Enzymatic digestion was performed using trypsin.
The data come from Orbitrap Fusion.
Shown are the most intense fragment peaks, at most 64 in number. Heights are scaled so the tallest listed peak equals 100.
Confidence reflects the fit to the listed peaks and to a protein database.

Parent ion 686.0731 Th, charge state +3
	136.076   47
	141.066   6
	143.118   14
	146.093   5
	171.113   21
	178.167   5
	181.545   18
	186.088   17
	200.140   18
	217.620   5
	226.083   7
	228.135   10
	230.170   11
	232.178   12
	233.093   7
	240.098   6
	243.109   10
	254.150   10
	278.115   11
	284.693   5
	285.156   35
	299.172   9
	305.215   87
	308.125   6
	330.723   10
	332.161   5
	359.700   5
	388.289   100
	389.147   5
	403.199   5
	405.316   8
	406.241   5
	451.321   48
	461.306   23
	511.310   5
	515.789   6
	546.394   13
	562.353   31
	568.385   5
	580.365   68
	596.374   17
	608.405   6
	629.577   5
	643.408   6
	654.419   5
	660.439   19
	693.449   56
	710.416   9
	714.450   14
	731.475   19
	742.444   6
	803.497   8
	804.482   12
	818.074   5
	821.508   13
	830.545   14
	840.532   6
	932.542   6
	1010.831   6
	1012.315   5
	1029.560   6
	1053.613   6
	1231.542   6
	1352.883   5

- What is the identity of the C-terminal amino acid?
  K = lysine.

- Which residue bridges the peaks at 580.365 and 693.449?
  The separation is 113.084, consistent with leucine or isoleucine (L/I) at residue mass 113.084.

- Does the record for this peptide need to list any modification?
  Yes, specifically a TMTpro tag on K5 and a TMTpro tag on K12.

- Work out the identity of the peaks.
  y1 +K(+304.21) 451.321
y2 +E 580.365
y3 +L 693.449
y4 +Q 821.508
b2 +VA 171.113
b3 +N 285.156
b5 +LK(+304.21) 830.545
y2-H2O 562.353
y4-H2O 803.497
y4-NH3 804.482
y5-NH3 932.542
a2 143.118
ANL internal 299.172
NLK(+304.21) internal 660.439
K(+304.21)YN internal 710.416
ANLK(+304.21) internal 731.475
imm. Y 136.076
tag ion 305.215

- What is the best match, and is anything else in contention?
  VANLK(+304.21)YNQQLEK(+304.21) - confident, 99%

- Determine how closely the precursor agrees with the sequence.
  Calculated m/z: 686.0731; error: 0.0 ppm.

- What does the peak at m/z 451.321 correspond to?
  Ion: y1. m/z: 451.321. Corresponds to the last residue (K), charge 1+.

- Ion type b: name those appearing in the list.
  b2, b3 and b5.